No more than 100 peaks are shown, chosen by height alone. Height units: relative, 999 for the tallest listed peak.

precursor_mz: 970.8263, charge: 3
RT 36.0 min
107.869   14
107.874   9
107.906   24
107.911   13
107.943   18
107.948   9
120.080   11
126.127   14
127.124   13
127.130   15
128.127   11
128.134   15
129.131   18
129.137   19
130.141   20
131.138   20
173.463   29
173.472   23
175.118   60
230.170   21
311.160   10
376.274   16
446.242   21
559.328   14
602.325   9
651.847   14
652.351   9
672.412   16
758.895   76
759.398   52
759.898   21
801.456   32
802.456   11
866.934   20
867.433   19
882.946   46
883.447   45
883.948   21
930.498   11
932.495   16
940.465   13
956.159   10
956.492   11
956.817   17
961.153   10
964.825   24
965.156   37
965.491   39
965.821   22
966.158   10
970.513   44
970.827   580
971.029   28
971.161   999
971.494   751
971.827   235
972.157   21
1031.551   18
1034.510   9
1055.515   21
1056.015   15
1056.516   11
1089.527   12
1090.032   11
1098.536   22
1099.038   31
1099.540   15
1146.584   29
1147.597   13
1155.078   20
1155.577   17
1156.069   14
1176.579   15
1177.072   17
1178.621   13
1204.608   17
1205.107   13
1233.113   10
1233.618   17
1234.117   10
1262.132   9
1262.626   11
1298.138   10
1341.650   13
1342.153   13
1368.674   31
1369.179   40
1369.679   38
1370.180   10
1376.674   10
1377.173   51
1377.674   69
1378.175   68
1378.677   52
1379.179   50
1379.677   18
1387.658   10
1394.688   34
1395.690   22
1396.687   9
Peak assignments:
- 175.118: y1
- 602.325: y5
- 930.498: y8
- 1178.621: y10
- 1394.688: y12
- 882.946: y15++
- 1055.515: y18++
- 1176.579: y20++
- 1233.113: y21++
- 446.242: b2
- 559.328: b3
- 672.412: b4
- 801.456: b5
- 932.495: b6
- 1031.551: b7
- 1146.584: b8
- 651.847: b9++
- 758.895: b11++
- 866.934: b13++
- 940.465: b14++
- 1034.510: b16++
- 1098.536: b17++
- 1155.078: b18++
- 1204.608: b19++
- 1368.674: b22++
- 1376.674: y12-H2O
- 1089.527: b17-H2O++
- 964.825: p-H2O+++
- 970.827: p+++
- 120.080: immonium F
- 230.170: intact tag
- 126.127: tag reporter
- 127.124: tag reporter
- 127.130: tag reporter
- 128.127: tag reporter
- 128.134: tag reporter
- 129.131: tag reporter
- 129.137: tag reporter
- 130.141: tag reporter
- 131.138: tag reporter
- 652.351: b9++ 13C
- 759.398: b11++ 13C
- 759.898: b11++ 13C2
- 802.456: b5 13C
- 867.433: b13++ 13C
- 883.447: y15++ 13C
- 883.948: y15++ 13C2
- 965.156: p-H2O+++ 13C
- 965.491: p-H2O+++ 13C2
- 965.821: p-H2O+++ 13C3
- 971.161: p+++ 13C
- 971.494: p+++ 13C2
- 971.827: p+++ 13C3
- 1056.015: y18++ 13C
- 1056.516: y18++ 13C2
- 1090.032: b17-H2O++ 13C
- 1099.038: b17++ 13C
- 1099.540: b17++ 13C2
- 1147.597: b8 13C
- 1155.577: b18++ 13C
- 1156.069: b18++ 13C2
- 1177.072: y20++ 13C
- 1205.107: b19++ 13C
- 1233.618: y21++ 13C
- 1234.117: y21++ 13C2
- 1369.179: b22++ 13C
- 1369.679: b22++ 13C2
- 1370.180: b22++ 13C3
- 1395.690: y12 13C
- 1396.687: y12 13C2
Suggested sequence: (+229.16)-SEILEMVDRVDSEFTSQIVNVDR
Match confidence: 99%
Modified residues: a TMT 6/10/11-plex tag on the N-terminus | Elemental formula: C121[13C]4H205N32[15N]O44S | Precursor error: -2.5 ppm | Intensity explained: 85% | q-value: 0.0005 | Protein match: KH RNA-binding domain-containing protein (CTHT_0029580, G0S8E3)

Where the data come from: Species sampled: Thermochaetoides thermophila. Experimental condition: strain: CGMCC 3.17990; material: mycelium; medium: CCM medium; time: 3 days growth; temperature: 30, 50 and 55 °C mixed in one TMT set; fraction: 16. Proteins were proteolysed with trypsin. The mass spectrometer used was Q Exactive Plus, with HCD as the fragmentation method.